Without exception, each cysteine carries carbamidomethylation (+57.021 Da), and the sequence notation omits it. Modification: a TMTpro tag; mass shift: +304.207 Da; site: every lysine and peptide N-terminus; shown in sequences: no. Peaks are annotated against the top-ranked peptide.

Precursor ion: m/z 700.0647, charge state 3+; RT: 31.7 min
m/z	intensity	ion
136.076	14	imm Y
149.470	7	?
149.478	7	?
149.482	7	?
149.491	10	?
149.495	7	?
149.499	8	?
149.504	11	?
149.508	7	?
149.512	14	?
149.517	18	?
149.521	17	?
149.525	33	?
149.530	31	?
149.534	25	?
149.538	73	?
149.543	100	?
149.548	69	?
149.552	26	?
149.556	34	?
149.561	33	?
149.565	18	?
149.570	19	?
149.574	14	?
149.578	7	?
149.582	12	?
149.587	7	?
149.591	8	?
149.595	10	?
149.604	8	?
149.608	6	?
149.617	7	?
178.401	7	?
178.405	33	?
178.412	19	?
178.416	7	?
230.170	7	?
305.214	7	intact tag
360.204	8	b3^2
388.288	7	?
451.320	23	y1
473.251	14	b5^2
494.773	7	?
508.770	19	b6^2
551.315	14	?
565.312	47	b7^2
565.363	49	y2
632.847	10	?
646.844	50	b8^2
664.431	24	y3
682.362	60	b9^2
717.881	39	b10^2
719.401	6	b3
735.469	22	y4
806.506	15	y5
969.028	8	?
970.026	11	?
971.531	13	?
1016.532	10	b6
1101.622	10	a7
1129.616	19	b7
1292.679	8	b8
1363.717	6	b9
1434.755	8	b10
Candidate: REEPEALYAAVNK - near certain
Chemical formula: C81[13C]14H154N20[15N]4O28; Theoretical neutral mass: 2097.1715 Da; Mass error: +0.3 ppm; Bonds covered: 9 of 12; Organism: Homo sapiens; Measured neutral mass: 2097.172 Da; Order not fixed by the main ion series: R1-E3, P4-E5

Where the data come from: Sample: Homo sapiens. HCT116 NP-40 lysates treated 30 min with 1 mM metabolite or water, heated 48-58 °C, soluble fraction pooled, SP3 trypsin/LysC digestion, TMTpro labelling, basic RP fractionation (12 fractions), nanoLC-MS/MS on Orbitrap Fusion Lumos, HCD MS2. Sample conditions: strain: HCT116; material: cell lysate; extract: soluble fraction after 48-58 °C heat gradient; multiplexed treatments: water control, O-acetyl-ADP-ribose, ADP-ribose, nicotinamide, NAD, AMP (1 mM each). Digestion enzyme: trypsin. The measurements used Orbitrap Fusion Lumos as the mass spectrometer and HCD for fragmentation.